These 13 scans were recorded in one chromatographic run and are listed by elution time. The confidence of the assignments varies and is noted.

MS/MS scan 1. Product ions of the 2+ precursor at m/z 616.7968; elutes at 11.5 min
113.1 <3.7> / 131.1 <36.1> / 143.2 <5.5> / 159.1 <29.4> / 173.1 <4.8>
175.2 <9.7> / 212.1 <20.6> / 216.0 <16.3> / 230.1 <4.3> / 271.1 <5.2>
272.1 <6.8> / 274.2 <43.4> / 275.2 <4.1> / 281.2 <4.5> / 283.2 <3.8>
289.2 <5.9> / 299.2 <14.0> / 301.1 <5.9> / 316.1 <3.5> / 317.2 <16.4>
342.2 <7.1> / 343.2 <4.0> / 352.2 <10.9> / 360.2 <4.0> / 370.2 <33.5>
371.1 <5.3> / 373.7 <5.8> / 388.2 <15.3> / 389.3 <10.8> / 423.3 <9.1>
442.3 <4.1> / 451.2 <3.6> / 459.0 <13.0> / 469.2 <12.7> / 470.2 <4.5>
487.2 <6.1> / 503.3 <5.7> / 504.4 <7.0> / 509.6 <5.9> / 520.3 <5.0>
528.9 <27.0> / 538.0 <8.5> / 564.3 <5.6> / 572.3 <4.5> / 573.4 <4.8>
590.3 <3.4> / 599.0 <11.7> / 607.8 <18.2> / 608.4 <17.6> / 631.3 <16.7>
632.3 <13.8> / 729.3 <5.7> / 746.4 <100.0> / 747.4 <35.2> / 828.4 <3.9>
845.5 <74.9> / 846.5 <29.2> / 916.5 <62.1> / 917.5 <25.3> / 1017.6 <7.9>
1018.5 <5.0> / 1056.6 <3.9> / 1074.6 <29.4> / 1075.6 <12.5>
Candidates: unknown
Neutral mass: 1231.579 Da

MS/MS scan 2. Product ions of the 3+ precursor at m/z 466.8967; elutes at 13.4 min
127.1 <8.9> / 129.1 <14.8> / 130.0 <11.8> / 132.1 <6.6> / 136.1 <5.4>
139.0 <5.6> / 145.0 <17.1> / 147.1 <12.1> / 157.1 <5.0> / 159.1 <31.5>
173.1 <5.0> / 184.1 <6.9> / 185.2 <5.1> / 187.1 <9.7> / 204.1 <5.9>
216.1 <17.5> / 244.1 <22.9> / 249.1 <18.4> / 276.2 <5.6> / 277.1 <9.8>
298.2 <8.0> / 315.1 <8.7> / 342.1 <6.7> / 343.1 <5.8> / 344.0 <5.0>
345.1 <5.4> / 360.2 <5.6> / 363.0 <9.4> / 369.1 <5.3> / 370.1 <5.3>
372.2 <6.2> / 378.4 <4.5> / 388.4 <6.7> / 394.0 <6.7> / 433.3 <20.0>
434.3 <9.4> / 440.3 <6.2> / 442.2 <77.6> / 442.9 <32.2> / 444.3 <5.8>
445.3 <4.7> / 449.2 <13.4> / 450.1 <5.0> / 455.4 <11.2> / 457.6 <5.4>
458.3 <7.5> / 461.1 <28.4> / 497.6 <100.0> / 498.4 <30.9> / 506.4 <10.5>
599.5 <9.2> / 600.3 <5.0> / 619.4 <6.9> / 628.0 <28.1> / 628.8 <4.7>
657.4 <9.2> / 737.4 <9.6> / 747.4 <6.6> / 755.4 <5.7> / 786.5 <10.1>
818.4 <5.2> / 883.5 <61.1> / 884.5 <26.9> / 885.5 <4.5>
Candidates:
1. GSGWQPGERPAEK (prob. 99%)
Molecular formula: C60H91N19O20
Monoisotopic mass: 1397.6688 Da
Mass error: -0.4 ppm
Intensity explained: 46%
Cleavages seen: 9 of 12
Source protein: Glucanase (Ccel_0732, B8I7V4)
Neutral mass: 1397.668 Da
Order taken from the database: G1-S2, E8-R9, P10-A11
Peak identities: 442.2 y8++, 883.5 y8, 159.1 immonium W, 461.1 p-H2O+++, 628.0 y11++, 884.5 y8 iso1, 244.1 y6+++, 433.3 y8-H2O++, 145.0 b2, 129.1 y1-H2O, 147.1 y1, 506.4 y9++, 786.5 y7, 599.5 y10++, 127.1 b2-H2O, 298.2 b6-H2O++, 184.1 b3-H2O, 444.3 y4, 276.2 y2

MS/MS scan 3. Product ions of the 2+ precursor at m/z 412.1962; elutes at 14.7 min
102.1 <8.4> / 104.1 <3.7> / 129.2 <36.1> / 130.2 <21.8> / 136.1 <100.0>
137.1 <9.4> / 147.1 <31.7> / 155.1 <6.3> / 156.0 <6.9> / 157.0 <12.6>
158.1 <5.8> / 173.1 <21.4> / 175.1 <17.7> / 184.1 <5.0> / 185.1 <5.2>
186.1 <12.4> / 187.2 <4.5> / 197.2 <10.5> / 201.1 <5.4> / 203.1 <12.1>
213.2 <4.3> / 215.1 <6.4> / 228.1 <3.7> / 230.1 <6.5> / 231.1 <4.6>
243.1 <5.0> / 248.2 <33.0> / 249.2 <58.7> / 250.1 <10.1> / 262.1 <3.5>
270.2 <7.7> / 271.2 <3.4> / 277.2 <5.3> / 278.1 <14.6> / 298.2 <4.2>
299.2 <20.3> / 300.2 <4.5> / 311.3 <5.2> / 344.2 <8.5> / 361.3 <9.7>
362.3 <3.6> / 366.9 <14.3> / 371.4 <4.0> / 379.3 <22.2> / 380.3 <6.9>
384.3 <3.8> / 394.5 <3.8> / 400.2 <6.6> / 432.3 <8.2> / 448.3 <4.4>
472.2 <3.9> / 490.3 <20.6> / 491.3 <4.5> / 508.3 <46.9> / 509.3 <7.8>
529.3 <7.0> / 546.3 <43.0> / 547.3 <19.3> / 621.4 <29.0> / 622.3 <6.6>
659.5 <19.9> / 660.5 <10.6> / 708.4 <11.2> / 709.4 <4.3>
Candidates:
1. DSIETMK (prob. 98%)
Molecular formula: C33H58N8O14S
Monoisotopic mass: 822.3793 Da
Mass error: -1.8 ppm
Intensity explained: 43%
Cleavages seen: 6 of 6
Source protein: Ribosome-recycling factor (frr, B8I6D5)
Neutral mass: 822.378 Da
Order taken from the database: none
Peak identities: 508.3 y4, 546.3 b5, 129.2 y1-H2O, 147.1 y1, 621.4 y5, 379.3 y3, 490.3 y4-H2O, 299.2 b3-NH3, 547.3 b5 iso1, 175.1 a2, 278.1 y2, 203.1 b2, 708.4 y6, 361.3 y3-H2O, 509.3 y4 iso1, 380.3 y3 iso1, 622.3 y5 iso1, 185.1 b2-H2O, 709.4 y6 iso1, 298.2 b3-H2O, 104.1 immonium M

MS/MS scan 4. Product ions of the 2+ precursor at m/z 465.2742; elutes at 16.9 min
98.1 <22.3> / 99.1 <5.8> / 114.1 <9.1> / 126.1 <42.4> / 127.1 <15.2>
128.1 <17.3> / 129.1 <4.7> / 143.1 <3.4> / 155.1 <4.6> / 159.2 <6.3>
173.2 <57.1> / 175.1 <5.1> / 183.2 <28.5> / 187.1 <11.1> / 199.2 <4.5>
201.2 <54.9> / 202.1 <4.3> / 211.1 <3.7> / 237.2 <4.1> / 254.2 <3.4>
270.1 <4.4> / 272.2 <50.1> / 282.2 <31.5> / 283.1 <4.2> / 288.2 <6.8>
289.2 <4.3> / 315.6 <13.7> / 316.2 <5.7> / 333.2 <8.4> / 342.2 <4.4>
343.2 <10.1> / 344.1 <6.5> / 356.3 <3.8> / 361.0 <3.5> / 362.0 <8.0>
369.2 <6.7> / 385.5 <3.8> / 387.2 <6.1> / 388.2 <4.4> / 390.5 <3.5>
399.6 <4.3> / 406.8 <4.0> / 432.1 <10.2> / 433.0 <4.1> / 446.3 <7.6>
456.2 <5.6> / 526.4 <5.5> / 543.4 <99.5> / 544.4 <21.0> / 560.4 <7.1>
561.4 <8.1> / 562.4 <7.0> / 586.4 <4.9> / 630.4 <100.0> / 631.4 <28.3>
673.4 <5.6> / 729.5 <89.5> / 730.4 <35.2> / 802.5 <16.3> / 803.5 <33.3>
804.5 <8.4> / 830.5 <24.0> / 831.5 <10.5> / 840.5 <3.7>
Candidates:
1. VTVSPITGR (prob. 99%)
Molecular formula: C40H72N12O13
Monoisotopic mass: 928.5342 Da
Mass error: -0.4 ppm
Intensity explained: 66%
Cleavages seen: 7 of 8
Source protein: Transcriptional modulator of MazE/toxin, MazF (Ccel_2945, B8I8D9)
Neutral mass: 928.534 Da
Order taken from the database: T7-G8
Peak identities: 630.4 y6, 543.4 y5, 729.5 y7, 173.2 a2, 201.2 b2, 272.2 a3, 730.4 y7 iso1, 282.2 b3-H2O, 183.2 b2-H2O, 631.4 y6 iso1, 830.5 y8, 544.4 y5 iso1, 315.6 y6++, 831.5 y8 iso1, 333.2 y3, 446.3 y4, 369.2 b4-H2O, 387.2 b4, 526.4 y5-NH3, 175.1 y1

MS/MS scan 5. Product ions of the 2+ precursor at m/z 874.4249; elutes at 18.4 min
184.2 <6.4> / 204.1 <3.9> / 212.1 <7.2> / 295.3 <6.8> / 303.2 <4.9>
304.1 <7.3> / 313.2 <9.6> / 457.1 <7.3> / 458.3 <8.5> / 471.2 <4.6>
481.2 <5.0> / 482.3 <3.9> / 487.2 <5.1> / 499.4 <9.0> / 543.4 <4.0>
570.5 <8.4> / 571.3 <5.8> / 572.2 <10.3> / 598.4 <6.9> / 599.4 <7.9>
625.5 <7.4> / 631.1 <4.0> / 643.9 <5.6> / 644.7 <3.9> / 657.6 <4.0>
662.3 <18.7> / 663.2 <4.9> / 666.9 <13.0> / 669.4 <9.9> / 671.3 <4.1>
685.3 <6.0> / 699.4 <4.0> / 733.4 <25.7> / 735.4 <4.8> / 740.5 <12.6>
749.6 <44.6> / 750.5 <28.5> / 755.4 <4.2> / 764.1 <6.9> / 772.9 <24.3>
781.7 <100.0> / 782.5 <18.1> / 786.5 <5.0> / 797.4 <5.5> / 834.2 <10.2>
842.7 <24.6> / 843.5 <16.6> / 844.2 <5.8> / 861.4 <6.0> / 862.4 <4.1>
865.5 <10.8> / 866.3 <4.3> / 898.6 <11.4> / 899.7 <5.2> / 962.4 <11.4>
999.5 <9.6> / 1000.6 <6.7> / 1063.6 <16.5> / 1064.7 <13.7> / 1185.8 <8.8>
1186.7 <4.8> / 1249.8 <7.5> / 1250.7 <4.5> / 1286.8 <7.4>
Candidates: no reliable match
Neutral mass: 1746.835 Da

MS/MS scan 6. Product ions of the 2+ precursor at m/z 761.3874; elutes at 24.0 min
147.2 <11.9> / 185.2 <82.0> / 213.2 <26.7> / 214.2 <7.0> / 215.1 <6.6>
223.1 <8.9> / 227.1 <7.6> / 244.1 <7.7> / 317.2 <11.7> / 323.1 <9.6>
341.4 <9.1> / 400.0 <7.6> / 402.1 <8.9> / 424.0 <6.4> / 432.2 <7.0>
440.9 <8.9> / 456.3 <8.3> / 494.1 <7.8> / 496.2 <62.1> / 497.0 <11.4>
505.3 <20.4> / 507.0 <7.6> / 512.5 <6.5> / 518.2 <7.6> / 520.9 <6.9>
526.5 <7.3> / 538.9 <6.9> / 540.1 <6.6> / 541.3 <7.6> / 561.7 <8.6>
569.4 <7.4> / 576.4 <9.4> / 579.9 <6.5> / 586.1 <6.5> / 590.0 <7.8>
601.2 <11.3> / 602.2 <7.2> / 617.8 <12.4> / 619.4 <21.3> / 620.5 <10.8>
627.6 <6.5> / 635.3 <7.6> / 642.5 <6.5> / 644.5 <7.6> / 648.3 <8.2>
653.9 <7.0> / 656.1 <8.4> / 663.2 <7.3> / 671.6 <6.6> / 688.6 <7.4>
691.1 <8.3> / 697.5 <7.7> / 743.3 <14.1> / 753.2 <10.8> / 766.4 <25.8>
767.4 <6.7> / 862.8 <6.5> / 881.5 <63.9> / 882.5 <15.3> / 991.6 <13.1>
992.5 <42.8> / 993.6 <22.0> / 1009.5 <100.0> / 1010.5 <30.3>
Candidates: none found
Neutral mass: 1520.760 Da

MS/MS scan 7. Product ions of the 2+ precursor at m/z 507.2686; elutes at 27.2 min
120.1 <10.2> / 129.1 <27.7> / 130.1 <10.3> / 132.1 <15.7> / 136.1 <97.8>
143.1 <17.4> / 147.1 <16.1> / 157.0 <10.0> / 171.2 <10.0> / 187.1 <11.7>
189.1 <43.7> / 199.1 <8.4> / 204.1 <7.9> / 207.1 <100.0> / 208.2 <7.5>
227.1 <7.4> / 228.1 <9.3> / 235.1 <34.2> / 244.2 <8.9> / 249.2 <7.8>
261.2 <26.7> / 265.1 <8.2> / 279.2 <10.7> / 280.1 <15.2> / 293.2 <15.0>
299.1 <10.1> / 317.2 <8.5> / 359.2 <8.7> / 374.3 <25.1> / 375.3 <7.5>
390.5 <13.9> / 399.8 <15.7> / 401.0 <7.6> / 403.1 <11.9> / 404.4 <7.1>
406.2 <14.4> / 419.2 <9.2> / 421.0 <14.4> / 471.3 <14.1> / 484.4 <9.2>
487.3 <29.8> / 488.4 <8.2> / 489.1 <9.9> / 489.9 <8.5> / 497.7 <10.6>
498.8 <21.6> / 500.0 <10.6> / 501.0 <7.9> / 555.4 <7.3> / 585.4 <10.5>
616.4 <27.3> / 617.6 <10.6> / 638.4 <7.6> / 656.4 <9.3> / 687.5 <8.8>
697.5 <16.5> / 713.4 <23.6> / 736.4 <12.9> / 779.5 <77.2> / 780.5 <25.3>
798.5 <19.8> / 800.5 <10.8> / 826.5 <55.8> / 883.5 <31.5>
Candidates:
1. AYYEILNK (prob. 98%)
Molecular formula: C48H72N10O14
Monoisotopic mass: 1012.5229 Da
Mass error: -0.3 ppm
Intensity explained: 45%
Cleavages seen: 6 of 7
Source protein: Outer membrane efflux protein (Ccel_3395, B8I1P8)
Neutral mass: 1012.523 Da
Order taken from the database: A1-Y2
Peak identities: 207.1 a2, 136.1 immonium Y, 779.5 y6, 235.1 b2, 487.3 y4, 129.1 y1-H2O, 616.4 y5, 261.2 y2, 780.5 y6 iso1, 374.3 y3, 147.1 y1, 390.5 y6++, 244.2 y2-NH3 or y4++, 488.4 y4 iso1, 375.3 y3 iso1

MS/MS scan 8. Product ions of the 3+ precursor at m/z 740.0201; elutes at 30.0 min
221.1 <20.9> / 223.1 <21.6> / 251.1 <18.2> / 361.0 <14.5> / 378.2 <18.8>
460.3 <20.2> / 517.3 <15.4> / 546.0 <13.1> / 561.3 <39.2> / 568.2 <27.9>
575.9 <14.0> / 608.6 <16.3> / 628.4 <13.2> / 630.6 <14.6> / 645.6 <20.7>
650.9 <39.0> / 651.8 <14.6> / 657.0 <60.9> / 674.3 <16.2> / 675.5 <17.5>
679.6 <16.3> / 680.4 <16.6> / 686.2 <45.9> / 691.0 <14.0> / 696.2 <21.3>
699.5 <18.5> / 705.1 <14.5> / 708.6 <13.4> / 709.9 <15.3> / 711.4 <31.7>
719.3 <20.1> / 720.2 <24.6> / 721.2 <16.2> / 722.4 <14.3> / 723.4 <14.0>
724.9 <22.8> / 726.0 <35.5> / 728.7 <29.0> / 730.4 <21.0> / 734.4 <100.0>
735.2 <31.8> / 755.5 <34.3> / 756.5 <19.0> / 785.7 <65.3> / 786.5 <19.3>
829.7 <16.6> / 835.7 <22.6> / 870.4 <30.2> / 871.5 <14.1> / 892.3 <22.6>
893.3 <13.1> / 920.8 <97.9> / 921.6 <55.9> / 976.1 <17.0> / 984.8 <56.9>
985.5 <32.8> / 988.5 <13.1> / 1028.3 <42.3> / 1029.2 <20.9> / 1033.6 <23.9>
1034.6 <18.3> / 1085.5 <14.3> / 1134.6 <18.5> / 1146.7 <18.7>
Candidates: unassigned
Neutral mass: 2217.038 Da

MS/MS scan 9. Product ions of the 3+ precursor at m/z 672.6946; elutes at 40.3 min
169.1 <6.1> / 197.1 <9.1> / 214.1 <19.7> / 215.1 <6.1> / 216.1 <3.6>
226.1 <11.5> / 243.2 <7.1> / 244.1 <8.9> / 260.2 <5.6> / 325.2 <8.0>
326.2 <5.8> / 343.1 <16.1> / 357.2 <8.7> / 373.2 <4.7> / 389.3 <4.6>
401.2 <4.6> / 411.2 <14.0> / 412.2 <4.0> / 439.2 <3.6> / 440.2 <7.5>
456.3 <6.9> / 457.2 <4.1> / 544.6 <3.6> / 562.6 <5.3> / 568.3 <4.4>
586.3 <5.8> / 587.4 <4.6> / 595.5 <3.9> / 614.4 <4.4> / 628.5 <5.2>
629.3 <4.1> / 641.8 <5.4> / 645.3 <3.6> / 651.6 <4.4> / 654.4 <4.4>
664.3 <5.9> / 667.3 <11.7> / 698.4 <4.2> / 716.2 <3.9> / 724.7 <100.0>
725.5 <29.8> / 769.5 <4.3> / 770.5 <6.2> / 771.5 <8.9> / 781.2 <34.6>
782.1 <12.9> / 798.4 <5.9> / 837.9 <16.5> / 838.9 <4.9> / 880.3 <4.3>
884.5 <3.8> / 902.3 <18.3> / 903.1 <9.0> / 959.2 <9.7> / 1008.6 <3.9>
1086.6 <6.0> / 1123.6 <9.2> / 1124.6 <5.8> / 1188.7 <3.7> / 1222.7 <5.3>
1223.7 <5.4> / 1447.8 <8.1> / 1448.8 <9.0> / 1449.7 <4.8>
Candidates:
1. VNEIIPQVDKNYVDEIK (prob. 98%)
Molecular formula: C90H146N22O30
Monoisotopic mass: 2015.0575 Da
Mass error: +2.2 ppm
Intensity explained: 53%
Cleavages seen: 10 of 16
Source protein: Peptidase C45 acyl-coenzyme A:6-aminopenicillanic acid acyl-transferase (Ccel_3232, B8I0W6)
Neutral mass: 2015.062 Da
Order taken from the database: P6-Q7, D9-K10, N11-D14, I16-K17
Peak identities: 724.7 y12++, 781.2 y13++, 214.1 b2, 902.3 y15++, 837.9 y14++, 343.1 b3, 959.2 y16++, 1123.6 y9, 197.1 b2-NH3, 1448.8 y12 iso1, 1447.8 y12, 325.2 b3-H2O, 243.2 y2-NH3, 456.3 b4, 1124.6 y9 iso1, 260.2 y2, 562.6 y9++, 1222.7 y10, 389.3 y3, 880.3 y7, 698.4 b12-H2O++, 439.2 b4-NH3

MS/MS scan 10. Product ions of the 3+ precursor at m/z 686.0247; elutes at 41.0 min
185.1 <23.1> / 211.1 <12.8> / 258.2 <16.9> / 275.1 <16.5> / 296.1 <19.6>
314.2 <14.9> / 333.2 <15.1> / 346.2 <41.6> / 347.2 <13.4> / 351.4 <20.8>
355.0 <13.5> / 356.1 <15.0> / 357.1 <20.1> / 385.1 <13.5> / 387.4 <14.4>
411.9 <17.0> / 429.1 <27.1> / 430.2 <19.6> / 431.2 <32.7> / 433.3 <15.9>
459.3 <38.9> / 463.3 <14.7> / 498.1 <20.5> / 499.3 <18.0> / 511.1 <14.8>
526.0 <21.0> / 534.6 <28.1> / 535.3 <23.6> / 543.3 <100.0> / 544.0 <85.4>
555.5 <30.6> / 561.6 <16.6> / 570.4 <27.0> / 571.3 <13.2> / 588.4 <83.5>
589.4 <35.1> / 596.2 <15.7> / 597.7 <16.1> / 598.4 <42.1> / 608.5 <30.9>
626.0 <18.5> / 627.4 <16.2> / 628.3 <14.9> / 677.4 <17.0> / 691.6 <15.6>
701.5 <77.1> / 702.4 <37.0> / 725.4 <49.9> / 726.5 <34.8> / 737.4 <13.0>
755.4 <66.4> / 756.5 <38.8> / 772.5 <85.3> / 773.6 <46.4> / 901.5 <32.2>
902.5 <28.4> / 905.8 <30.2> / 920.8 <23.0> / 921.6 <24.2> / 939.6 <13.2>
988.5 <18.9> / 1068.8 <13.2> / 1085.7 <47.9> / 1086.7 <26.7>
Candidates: unidentified
Neutral mass: 2055.052 Da

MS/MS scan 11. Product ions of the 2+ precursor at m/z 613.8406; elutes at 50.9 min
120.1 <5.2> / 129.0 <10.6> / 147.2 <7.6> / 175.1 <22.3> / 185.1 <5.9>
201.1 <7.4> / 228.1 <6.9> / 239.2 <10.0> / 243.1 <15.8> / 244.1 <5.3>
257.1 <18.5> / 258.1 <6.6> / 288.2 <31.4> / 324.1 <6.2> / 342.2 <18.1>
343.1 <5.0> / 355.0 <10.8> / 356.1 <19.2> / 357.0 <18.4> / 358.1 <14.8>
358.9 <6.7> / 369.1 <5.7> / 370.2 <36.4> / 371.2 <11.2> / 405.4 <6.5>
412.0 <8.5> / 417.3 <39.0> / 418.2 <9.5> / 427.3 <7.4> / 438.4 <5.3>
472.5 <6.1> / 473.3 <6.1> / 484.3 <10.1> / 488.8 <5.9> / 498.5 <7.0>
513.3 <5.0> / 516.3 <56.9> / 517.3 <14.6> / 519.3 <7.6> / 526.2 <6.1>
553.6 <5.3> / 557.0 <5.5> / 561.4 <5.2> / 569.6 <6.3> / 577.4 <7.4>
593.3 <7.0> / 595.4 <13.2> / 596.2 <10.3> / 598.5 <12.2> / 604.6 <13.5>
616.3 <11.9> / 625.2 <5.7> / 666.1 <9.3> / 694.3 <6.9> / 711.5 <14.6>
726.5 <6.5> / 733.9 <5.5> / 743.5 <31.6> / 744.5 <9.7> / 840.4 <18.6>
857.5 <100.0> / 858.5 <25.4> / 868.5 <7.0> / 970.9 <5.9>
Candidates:
1. IVAAERAFHGR (prob. 80%)
2. other (prob. 20%)
Neutral mass: 1225.667 Da
Peak identities: 516.3 y4, 743.5 y6, 858.5 b8, 175.1 y1, 840.4 b8-H2O, 711.5 b7, 517.3 y4 iso1, 484.3 b5, 744.5 y6 iso1, 726.5 y6-NH3, 472.5 y8++, 120.1 immonium F

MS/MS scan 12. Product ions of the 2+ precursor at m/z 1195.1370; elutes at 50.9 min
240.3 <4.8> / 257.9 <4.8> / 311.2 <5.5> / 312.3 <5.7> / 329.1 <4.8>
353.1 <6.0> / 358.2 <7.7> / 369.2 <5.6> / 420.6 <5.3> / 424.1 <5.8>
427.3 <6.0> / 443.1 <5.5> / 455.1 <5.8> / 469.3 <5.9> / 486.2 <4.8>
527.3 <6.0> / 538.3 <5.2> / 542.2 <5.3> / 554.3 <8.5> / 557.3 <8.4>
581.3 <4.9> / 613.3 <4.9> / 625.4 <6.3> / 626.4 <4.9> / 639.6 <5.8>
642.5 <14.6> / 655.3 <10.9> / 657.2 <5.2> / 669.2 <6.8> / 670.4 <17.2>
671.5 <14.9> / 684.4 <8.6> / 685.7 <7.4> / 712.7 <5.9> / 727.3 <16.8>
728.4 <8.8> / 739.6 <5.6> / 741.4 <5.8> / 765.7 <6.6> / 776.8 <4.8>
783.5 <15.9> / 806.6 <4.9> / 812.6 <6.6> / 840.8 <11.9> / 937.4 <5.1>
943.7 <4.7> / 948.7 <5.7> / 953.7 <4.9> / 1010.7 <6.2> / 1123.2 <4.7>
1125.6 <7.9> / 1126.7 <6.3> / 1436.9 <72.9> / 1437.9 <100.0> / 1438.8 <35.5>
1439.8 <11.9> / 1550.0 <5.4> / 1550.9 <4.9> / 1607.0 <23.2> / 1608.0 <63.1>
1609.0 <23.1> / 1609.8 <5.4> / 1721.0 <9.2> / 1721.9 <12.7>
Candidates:
1. GAVEEALIGIPVDDIQNPVNVAR (prob. 85%)
2. other (prob. 15%)
Molecular formula: C104H173N29O35
Monoisotopic mass: 2388.2649 Da
Mass error: -2.3 ppm
Intensity explained: 29%
Cleavages seen: 9 of 22
Source protein: Periplasmic [NiFe] hydrogenase large subunit (hysA, Q72AS3)
Neutral mass: 2388.259 Da
Order taken from the database: G1-E5, P11-D13, I15-N17, P18-R23
Peak identities: 1436.9 y13, 1607.0 y15, 670.4 b7, 783.5 b8, 642.5 a7, 655.3 y6, 557.3 b6, 1125.6 y10, 812.6 a9, 1126.7 y10 iso1, 1010.7 y9, 1550.0 y14, 953.7 b10, 1550.9 y14 iso1, 486.2 b5

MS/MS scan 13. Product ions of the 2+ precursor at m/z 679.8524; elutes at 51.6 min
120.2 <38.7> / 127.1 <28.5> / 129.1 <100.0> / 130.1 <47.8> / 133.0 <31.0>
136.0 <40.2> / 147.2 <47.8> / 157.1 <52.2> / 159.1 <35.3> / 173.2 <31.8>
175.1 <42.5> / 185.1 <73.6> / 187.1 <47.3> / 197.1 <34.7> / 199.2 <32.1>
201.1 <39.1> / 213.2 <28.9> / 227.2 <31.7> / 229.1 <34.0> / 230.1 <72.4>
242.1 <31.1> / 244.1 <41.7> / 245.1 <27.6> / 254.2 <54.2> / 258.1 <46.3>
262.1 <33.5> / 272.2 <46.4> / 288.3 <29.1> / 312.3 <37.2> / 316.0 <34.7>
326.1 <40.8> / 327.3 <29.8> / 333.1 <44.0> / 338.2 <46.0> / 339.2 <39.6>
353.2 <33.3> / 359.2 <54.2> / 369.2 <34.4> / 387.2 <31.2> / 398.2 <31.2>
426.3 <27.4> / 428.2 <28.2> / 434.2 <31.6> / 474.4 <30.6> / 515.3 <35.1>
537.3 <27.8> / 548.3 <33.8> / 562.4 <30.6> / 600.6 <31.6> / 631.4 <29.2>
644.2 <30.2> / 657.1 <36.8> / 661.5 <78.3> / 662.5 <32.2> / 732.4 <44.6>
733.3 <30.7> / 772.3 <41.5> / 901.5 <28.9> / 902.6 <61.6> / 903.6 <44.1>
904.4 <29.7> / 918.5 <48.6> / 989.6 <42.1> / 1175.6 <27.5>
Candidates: unknown
Neutral mass: 1357.690 Da

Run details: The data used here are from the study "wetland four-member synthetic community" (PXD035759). Conditions of this sample: organism: Ruminiclostridium cellulolyticum + Desulfovibrio vulgaris + Methanospirillum hungatei + Methanosaeta concilii; strain: H10 + Hildenborough + JF-1 + GP6; material: cells (quad-culture cell pellet); medium: modified VM medium with 10 g/L cellulose. Enzyme: trypsin. Measured on LTQ Orbitrap Elite (HCD). Fragment m/z values are accurate only to about 0.5.